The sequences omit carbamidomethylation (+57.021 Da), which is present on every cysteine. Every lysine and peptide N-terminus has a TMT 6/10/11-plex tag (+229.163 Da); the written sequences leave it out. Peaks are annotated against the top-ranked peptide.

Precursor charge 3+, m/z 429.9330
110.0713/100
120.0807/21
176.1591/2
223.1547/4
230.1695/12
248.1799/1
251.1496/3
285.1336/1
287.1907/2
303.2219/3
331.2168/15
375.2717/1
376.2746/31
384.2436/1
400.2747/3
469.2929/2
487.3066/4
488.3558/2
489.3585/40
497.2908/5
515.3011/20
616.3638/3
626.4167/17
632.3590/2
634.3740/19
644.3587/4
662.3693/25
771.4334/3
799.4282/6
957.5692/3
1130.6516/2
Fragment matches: {"376.2746": "y_1+", "489.3585": "y_2+", "626.4167": "y_3+", "957.5692": "y_6+", "331.2168": "b_1+", "515.3011": "b_3+", "662.3693": "b_4+", "799.4282": "b_5+", "497.2908": "b_3-H2O+", "644.3587": "b_4-H2O+", "303.2219": "a_1+", "400.2747": "a_2+", "487.3066": "a_3+", "634.3740": "a_4+", "771.4334": "a_5+", "223.1547": "int(HL-CO)", "251.1496": "int(HL)", "285.1336": "int(FH)", "110.0713": "H immonium", "120.0807": "F immonium", "230.1695": "intact tag"}
Possible sequences:
- TPSFHLK 99%
Modified residues: only the fixed ones
Elemental formula: C55[13C]8H100N12[15N]2O14
Precursor error: +1.5 ppm
Explained intensity: 95%
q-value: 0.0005
Measured neutral mass: 1286.777 Da
Order not fixed by the main ion series: P2-S3

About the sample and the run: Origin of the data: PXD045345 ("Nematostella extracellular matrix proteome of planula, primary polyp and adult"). Sample from Nematostella vectensis. Sample details: material: decellularized mesoglea (extracellular matrix). The protease used was trypsin. What were the spectra measured on? Q Exactive.